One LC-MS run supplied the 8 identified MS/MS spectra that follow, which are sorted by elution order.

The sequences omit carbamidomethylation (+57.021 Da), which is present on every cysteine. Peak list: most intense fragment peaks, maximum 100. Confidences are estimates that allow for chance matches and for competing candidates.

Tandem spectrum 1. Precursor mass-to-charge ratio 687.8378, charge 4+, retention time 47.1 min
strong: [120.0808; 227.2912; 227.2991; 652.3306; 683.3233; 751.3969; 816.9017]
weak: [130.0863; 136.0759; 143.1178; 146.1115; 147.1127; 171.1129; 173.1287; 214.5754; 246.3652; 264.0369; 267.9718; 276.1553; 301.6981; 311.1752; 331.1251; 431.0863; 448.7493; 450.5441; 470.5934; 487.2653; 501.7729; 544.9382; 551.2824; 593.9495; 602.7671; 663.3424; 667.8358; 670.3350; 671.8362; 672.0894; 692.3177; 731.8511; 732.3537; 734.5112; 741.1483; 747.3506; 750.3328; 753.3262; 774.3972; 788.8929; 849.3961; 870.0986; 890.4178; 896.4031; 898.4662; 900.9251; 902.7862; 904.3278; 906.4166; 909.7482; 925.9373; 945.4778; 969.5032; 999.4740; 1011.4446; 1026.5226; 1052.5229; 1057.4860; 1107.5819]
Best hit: ITEEERHVQDQPLGM[Oxidation]AFVTFQEK, strong, 90%
Ion assignments: 120.0808 (imm(F)); 130.0863 (y(1)-NH3+); 143.1178 (LG-CO internal); 147.1127 (y(1)+); 171.1129 (LG internal); 276.1553 (y(2)+); 544.9382 (b(14)+++); 551.2824 (y(4)+); 593.9495 (b(15)+++); 652.3306 (y(5)+); 671.8362 (prec-CH4SO++++); 672.0894 (prec-CH4SO++++ iso1); 683.3233 (b(11)++); 731.8511 (b(12)++); 732.3537 (b(12)++ iso1); 751.3969 (y(6)+); 816.9017 (b(14)++); 890.4178 (b(15)++); 898.4662 (y(7)+); 925.9373 (b(16)++); 969.5032 (y(8)+); 999.4740 (b(17)++)

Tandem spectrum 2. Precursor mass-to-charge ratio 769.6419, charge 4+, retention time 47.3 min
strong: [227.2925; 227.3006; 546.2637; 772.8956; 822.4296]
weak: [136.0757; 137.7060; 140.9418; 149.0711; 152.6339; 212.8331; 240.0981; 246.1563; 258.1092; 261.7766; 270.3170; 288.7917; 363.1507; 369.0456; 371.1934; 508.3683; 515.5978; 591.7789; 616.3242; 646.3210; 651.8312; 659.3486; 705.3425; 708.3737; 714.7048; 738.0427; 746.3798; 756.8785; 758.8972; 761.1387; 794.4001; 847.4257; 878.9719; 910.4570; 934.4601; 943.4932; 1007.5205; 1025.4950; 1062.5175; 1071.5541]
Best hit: SPLGPRHETAQQLEVLEQQSTSLGQDAR, strong, 90%
Ion assignments: 240.0981 (EQ-H2O internal); 246.1563 (y(2)+); 258.1092 (EQ internal); 371.1934 (QLE internal); 515.5978 (b(14)+++); 546.2637 (y(5)+); 651.8312 (b(12)++); 659.3486 (y(6)+); 708.3737 (b(13)++); 714.7048 (b(19)+++); 746.3798 (y(7)+); 772.8956 (b(14)++); 822.4296 (b(15)++); 847.4257 (y(8)+); 878.9719 (b(16)++); 934.4601 (y(9)+); 943.4932 (b(17)++); 1007.5205 (b(18)++); 1062.5175 (y(10)+); 1071.5541 (b(19)++)

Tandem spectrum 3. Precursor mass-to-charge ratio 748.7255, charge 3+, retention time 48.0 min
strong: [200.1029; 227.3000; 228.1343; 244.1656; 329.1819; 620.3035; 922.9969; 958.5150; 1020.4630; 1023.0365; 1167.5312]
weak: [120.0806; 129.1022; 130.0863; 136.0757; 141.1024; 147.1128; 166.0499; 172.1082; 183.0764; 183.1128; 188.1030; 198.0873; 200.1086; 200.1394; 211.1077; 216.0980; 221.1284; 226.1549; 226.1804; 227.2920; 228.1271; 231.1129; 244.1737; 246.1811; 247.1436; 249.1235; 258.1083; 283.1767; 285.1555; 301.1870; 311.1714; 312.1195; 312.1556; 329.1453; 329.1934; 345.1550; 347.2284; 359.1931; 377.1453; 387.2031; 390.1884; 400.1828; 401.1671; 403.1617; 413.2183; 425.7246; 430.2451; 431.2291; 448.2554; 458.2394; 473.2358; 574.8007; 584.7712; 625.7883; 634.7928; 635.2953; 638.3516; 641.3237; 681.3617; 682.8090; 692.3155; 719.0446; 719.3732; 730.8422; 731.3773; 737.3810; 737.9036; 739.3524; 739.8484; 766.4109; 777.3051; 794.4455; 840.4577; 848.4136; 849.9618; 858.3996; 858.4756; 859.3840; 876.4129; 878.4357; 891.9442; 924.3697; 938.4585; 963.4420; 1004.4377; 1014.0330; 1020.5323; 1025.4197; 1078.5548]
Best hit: AQEAEQLLRGPLGDQYQTVK, very strong, 99%
Ion assignments: 129.1022 (y(1)-H2O+); 130.0863 (y(1)-NH3+); 136.0757 (imm(Y)); 147.1128 (y(1)+); 172.1082 (a(2)+); 183.0764 (b(2)-NH3+); 200.1029 (b(2)+); 246.1811 (y(2)+); 311.1714 (QTV-H2O internal); 312.1195 (b(3)-NH3+); 329.1453 (b(3)+); 329.1819 (QTV internal); 347.2284 (y(3)+); 400.1828 (b(4)+); 574.8007 (y(10)++); 638.3516 (y(5)+); 681.3617 (y(12)++); 731.3773 (b(14)-NH3++); 737.9036 (y(13)++); 766.4109 (y(6)+); 794.4455 (y(14)++); 849.9618 (y(15)-NH3++); 858.4756 (y(15)++); 922.9969 (y(16)++); 938.4585 (y(8)+); 958.5150 (y(17)++); 1014.0330 (y(18)-H2O++); 1023.0365 (y(18)++); 1078.5548 (b(10)-H2O+)

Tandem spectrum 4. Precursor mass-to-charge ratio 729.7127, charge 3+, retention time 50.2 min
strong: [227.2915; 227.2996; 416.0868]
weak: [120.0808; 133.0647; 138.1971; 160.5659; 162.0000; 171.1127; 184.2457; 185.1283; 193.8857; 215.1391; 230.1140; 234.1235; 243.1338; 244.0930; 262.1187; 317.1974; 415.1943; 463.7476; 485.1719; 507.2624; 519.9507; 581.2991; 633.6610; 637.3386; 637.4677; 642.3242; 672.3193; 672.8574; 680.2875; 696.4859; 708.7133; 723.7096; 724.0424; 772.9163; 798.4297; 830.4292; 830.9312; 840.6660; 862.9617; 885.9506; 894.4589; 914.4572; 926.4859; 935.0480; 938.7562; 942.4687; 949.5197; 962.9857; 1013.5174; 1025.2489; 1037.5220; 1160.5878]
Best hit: IGTQQDSIAIFSPTHGM[Oxidation]VIR, very strong, 99%
Ion assignments: 120.0808 (imm(F)); 171.1127 (b(2)+); 415.1943 (GTQQ internal); 463.7476 (y(8)++); 507.2624 (y(9)++); 637.3386 (y(11)++); 672.8574 (y(12)++); 723.7096 (prec-H2O+++); 724.0424 (prec-NH3+++); 772.9163 (y(14)++); 798.4297 (y(15)-CH4SO++); 830.4292 (y(15)++); 830.9312 (y(15)++ iso1); 885.9506 (y(16)-NH3++); 894.4589 (y(16)++); 914.4572 (b(9)+); 926.4859 (y(8)+); 949.5197 (y(9)-CH4SO+); 1013.5174 (y(9)+); 1037.5220 (y(19)++); 1160.5878 (y(10)+)

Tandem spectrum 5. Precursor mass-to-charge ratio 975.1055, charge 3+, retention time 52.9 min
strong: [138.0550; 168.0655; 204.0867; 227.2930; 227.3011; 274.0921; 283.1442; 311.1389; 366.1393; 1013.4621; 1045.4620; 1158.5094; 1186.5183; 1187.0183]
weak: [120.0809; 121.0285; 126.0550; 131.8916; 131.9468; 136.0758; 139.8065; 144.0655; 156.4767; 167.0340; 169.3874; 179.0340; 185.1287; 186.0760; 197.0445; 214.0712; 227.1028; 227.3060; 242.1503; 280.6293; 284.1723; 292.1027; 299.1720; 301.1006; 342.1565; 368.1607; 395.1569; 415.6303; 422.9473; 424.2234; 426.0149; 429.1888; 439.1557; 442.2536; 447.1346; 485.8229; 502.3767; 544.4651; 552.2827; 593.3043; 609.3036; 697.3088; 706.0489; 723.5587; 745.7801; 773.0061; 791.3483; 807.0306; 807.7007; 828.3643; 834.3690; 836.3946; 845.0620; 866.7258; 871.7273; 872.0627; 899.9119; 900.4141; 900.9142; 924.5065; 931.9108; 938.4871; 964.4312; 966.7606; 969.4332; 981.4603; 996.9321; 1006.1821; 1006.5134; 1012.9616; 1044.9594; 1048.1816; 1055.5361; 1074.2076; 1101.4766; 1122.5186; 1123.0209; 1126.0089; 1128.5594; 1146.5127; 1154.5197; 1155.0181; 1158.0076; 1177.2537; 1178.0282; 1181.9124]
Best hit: FYLQGPEPEPGQGTEDRFVM[Oxidation]YM[Oxidation]GSR, strong, 90%
Ion assignments: 120.0809 (imm(F)); 136.0758 (imm(Y)); 283.1442 (a(2)+); 311.1389 (b(2)+); 424.2234 (b(3)+); 429.1888 (y(7)-H2O++); 552.2827 (b(4)+); 609.3036 (b(5)+); 871.7273 (y(23)+++); 872.0627 (y(23)+++ iso1); 899.9119 (y(16)-CH4SO++); 900.4141 (y(16)-CH4SO++ iso1); 900.9142 (y(16)-CH4SO++ iso2); 931.9108 (y(16)++); 969.4332 (prec-NH3+++); 1012.9616 (y(18)-CH4SO++); 1013.4621 (y(18)-CH4SO++ iso1); 1044.9594 (y(18)++); 1126.0089 (y(20)-CH4SO++); 1154.5197 (y(21)-CH4SO++); 1155.0181 (y(21)-CH4SO++ iso1); 1158.0076 (y(20)++); 1158.5094 (y(20)++ iso1); 1186.5183 (y(21)++); 1187.0183 (y(21)++ iso1)

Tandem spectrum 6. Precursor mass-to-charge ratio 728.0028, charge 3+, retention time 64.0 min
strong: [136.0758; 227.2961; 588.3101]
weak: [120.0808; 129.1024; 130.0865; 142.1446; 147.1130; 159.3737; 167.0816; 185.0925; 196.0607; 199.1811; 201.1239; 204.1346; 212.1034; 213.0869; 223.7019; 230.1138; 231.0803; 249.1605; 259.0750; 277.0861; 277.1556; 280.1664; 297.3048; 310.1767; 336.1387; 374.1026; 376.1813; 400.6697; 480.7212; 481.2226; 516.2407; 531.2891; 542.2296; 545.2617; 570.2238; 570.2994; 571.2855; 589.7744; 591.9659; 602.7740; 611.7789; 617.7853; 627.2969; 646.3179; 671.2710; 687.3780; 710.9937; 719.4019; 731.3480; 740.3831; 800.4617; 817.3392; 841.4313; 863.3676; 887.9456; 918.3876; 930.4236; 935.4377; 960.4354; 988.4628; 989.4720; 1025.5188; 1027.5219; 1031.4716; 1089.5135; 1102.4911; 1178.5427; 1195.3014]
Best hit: EM[Oxidation]DPVTQLYTM[Oxidation]TSTLEYK, very strong, 99%
Ion assignments: 129.1024 (y(1)-H2O+); 130.0865 (y(1)-NH3+); 136.0758 (imm(Y)); 147.1130 (y(1)+); 213.0869 (b(2)-CH4SO+); 259.0750 (b(2)-H2O+); 277.0861 (b(2)+); 310.1767 (y(2)+); 374.1026 (b(3)-H2O+); 545.2617 (y(9)++); 570.2238 (b(5)-H2O+); 617.7853 (y(10)-H2O++); 671.2710 (b(6)-H2O+); 740.3831 (y(6)+); 817.3392 (b(7)+); 841.4313 (y(7)+); 930.4236 (b(8)+); 988.4628 (y(8)+); 1025.5188 (y(9)-CH4SO+); 1089.5135 (y(9)+)

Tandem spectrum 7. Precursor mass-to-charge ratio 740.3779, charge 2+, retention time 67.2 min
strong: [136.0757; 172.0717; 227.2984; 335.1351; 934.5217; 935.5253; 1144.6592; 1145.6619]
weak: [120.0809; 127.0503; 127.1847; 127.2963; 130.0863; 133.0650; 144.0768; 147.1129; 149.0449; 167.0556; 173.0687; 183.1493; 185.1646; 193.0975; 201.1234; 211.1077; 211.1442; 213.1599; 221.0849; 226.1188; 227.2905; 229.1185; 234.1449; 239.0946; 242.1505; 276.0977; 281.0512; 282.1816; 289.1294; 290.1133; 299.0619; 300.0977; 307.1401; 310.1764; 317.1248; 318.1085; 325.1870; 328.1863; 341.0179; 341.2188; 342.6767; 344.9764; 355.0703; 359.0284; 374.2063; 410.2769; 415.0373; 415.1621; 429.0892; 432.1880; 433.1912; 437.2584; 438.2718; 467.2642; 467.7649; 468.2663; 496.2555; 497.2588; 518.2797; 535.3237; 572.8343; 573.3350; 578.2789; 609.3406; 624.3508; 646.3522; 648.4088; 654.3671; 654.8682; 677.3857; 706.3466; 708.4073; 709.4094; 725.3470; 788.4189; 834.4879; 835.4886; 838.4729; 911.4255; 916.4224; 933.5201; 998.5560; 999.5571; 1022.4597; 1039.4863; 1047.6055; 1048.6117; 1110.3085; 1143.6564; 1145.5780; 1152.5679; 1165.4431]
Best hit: EVVLQWFTENSK, strong, 90%
Ion assignments: 120.0809 (imm(F)); 130.0863 (y(1)-NH3+); 147.1129 (y(1)+); 201.1234 (a(2)+); 211.1077 (b(2)-H2O+); 229.1185 (b(2)+); 234.1449 (y(2)+); 310.1764 (b(3)-H2O+); 328.1863 (b(3)+); 578.2789 (y(5)+); 725.3470 (y(6)+); 911.4255 (y(7)+); 1022.4597 (y(8)-NH3+); 1039.4863 (y(8)+); 1152.5679 (y(9)+)
Likely co-fragmented peptide: NGYPIPQVIWYK, 2+, precursor 739.40. Ions: 172.0717 (b(2)+); 335.1351 (b(3)+); 432.1880 (b(4)+); 496.2555 (y(3)+); 609.3406 (y(4)+); 708.4073 (y(5)+); 933.5201 (y(7)+); 1143.6564 (y(9)+)

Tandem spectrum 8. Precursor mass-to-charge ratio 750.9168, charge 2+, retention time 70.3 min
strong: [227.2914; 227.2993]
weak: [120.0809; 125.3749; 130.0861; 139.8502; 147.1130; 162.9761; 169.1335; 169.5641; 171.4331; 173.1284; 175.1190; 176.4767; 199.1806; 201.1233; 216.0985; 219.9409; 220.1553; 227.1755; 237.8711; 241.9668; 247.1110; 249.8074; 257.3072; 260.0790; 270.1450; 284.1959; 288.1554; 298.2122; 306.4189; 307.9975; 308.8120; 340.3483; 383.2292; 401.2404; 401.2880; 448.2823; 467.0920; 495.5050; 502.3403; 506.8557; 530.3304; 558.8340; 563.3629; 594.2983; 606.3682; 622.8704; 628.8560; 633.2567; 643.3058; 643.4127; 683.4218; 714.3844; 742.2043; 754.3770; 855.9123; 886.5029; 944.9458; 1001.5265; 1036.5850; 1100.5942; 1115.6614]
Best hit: SLSLVDNEIELLR, very strong, 99%
Ion assignments: 173.1284 (a(2)+); 175.1190 (y(1)+); 201.1233 (b(2)+); 270.1450 (b(3)-H2O+); 288.1554 (b(3)+); 383.2292 (b(4)-H2O+); 401.2404 (b(4)+); 401.2880 (y(3)+); 530.3304 (y(4)+); 643.4127 (y(5)+); 886.5029 (y(7)+); 1001.5265 (y(8)+); 1100.5942 (y(9)+)

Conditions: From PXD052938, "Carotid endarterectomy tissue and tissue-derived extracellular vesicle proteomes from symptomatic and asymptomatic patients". Sample source (organism): Homo sapiens. Peptides were produced with trypsin as the protease. Spectra from Orbitrap Exploris 480, fragmentation method HCD.